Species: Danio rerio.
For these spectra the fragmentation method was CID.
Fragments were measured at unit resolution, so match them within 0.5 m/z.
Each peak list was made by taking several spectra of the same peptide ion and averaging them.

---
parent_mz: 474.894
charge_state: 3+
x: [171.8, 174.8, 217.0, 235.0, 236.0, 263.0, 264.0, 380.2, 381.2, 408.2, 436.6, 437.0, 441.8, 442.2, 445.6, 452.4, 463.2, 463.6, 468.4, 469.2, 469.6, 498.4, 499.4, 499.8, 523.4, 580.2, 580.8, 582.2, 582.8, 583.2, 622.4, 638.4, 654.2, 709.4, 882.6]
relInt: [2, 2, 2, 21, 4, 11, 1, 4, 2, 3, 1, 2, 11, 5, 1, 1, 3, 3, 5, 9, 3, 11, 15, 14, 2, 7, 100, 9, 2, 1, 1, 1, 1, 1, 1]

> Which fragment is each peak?
a2: 235.0
b2: 263.0
b3-H2O: 408.2
y8(2+) or b7-H2O(2+): 441.8
precursor-H2O(3+): 469.2
y9(2+): 499.4
y10(2+): 580.8

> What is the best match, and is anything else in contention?
DFYDPYVAAPHK 99%